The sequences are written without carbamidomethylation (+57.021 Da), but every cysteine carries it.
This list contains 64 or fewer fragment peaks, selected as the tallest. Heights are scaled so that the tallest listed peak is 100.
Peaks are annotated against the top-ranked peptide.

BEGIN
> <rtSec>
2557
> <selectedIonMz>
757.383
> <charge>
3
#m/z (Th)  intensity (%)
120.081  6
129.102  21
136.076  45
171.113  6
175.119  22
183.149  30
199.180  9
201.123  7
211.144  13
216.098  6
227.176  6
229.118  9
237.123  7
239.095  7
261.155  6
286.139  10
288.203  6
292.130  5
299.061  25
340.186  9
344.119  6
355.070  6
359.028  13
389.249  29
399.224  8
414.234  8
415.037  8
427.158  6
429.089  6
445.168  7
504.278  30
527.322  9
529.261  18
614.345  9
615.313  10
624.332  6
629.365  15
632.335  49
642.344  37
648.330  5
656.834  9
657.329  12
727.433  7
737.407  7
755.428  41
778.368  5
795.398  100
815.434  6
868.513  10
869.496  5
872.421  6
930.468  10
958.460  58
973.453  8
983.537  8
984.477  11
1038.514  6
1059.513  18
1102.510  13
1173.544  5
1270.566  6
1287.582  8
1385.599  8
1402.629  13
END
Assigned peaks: 175.119 = y1 +R, 288.203 = y2 +I, 389.249 = y3 +T, 504.278 = y4 +D, 632.335 = y5 +Q, 795.398 = y6 +Y, 958.460 = y7 +Y, 1059.513 = y8 +T, 1173.544 = y9 +N, 1287.582 = y11 +GG, 1402.629 = y12 +D, 229.118 = b2 +LD, 414.234 = b4 +KG, 529.261 = b5 +D, 642.344 = b6 +I, 755.428 = b7 +L, 868.513 = b8 +I, 983.537 = b9 +D, 656.834 = b13++, 615.313 = y5-NH3, 778.368 = y6-NH3, 1270.566 = y11-NH3, 1385.599 = y12-NH3, 340.186 = b3-NH3, 624.332 = b6-H2O, 648.330 = b13-NH3++, 201.123 = a2, 614.345 = a6, 727.433 = a7, 199.180 = int. IL-CO, 216.098 = int. NT, 227.176 = int. IL, 286.139 = int. GDI, 292.130 = int. YQ, 344.119 = int. DGGN, 399.224 = int. GDIL, 136.076 = imm(Y)
Likeliest peptide: LDKGDILIDGGNTYYQDTIR - 99%
Mods: none
Chemical formula: C99H156N26O35
Calculated monoisotopic mass: 2269.1226 Da
Intensity explained: 70%
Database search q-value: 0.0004
Termini: one end was not made by the enzyme
Residues whose order the peaks leave open: L1-D2, K3-G4

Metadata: Digested with trypsin. The spectra come from Q Exactive, and fragmentation was by HCD.